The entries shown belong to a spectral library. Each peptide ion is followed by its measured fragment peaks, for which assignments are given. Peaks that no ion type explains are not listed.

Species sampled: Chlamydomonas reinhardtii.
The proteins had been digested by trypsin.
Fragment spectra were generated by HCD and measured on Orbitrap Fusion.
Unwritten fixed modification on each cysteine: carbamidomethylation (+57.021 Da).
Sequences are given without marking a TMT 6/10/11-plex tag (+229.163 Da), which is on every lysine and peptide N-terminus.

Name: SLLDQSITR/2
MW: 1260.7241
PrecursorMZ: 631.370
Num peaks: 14
175.119 40 y1
230.171 86 intact tag
259.140 23 y2-NH3
317.203 15 b1
543.375 22 b3
604.344 100 y5
622.371 13 p-H2O^2
658.401 92 b4
719.373 13 y6
786.455 22 b5
855.469 20 b6-H2O
873.491 47 b6
945.544 26 y8
986.576 23 b7
Reliability: 99%

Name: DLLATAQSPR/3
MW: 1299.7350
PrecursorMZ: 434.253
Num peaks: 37
101.071 2 imm. Q
145.097 11 int. AT-CO
155.082 7 int. AT-H2O
158.093 2 y1-NH3
173.092 6 int. AT
175.119 10 y1
200.103 3 int. AQ
230.171 2 intact tag
235.130 4 y4-H2O^2
255.146 20 y2-NH3
272.172 12 y2
341.193 2 y3-H2O
342.177 6 y3-NH3
345.197 37 b1
356.690 2 y7-H2O^2
359.203 31 y3
430.287 20 a2
458.282 100 b2
469.253 9 y4-H2O
470.237 16 y4-NH3
487.263 58 y4
540.289 1 y5-H2O
541.275 4 y5-NH3
543.372 12 a3
558.301 46 y5
571.366 94 b3
614.409 4 a4
641.339 3 y6-H2O
642.406 52 b4
659.348 35 y6
712.376 10 y7-H2O
715.461 2 a5
725.442 20 b5-H2O
730.387 16 y7
743.453 10 b5
796.483 2 b6-H2O
814.491 1 b6
Reliability: 99%

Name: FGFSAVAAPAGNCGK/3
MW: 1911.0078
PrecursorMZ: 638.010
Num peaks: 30
120.080 4 imm. F
141.103 8 int. AP-CO
169.097 11 int. AP
226.119 7 int. PAG
230.171 17 intact tag
297.167 6 y3^2
340.161 5 int. PAGN
354.189 3 y4^2
376.277 21 y1
433.298 32 y2
458.235 7 y7-NH3^2
466.746 44 y7^2
502.270 8 y8^2
581.332 5 b3
593.332 23 y3
650.351 9 b4-H2O
668.357 13 b4
707.373 13 y4
711.402 5 a5
739.400 100 b5
747.370 5 y5-NH3
764.394 42 y5
810.475 5 a6
835.433 22 y6
838.468 51 b6
909.506 53 b7
915.464 9 y7-NH3
932.484 77 y7
980.542 50 b8
1003.531 6 y8
Reliability: 99%

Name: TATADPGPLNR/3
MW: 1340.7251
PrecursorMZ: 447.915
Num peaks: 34
155.082 12 int. PG
175.119 13 y1
183.149 4 int. PL-CO
185.092 3 int. DP-CO
187.072 5 int. AD
211.145 2 int. PL
213.087 2 int. DP
230.171 13 intact tag
250.153 20 y4^2
272.136 6 y2-NH3
278.667 3 y5^2
288.119 2 int. TAD
289.162 8 y2
303.224 3 a1
325.186 2 int. PLN
327.190 27 y6^2
331.218 13 b1
365.219 2 int. PGPL
374.262 4 a2
384.244 2 b2-H2O
402.253 34 b2
482.272 6 y4-NH3
485.293 25 b3-H2O
499.300 63 y4
503.304 48 b3
539.297 6 y5-NH3
546.347 8 a4
556.322 91 y5
574.341 35 b4
636.349 6 y6-NH3
653.374 68 y6
671.358 5 b5-H2O
689.368 100 b5
843.441 3 b7
Reliability: 99%

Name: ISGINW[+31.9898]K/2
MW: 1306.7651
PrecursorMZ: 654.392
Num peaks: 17
230.170 65 intact tag
315.260 17 a1
343.255 24 b1
376.276 100 y1
430.285 8 b2
487.308 10 b3
594.343 5 y2
600.393 17 b4
645.388 35 p-H2O^2
708.396 12 y3
714.434 19 b5
878.494 12 y5
914.496 4 b6-H2O
932.505 67 b6
947.524 3 y6-H2O
948.511 3 y6-NH3
965.529 36 y6
Reliability: 90%

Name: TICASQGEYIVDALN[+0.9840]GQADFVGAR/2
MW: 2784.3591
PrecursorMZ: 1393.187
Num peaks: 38
158.092 2 y1-NH3
175.119 6 y1
230.171 8 intact tag
286.147 3 y3-NH3
303.178 4 y3
303.223 3 a1
331.218 13 b1
402.244 3 y4
416.306 5 a2
444.302 11 b2
549.316 34 y5
576.341 4 a3
604.334 13 b3
647.379 3 a4
664.342 3 y6
675.369 13 b4
735.377 3 y7
762.402 12 b5
872.456 3 b6-H2O
890.461 11 b6
903.429 2 y9-NH3
920.459 100 y9
947.482 5 b7
1017.480 3 y10-H2O
1018.457 3 y10-NH3
1035.486 29 y10
1076.526 19 b8
1148.559 4 y11
1219.606 30 y12
1239.590 17 b9
1334.645 9 y13
1352.679 12 b10
1384.669 9 p-NH3^2
1433.715 7 y14
1451.730 6 b11
1566.764 11 b12
1637.789 4 b13
1750.872 2 b14
Reliability: 99%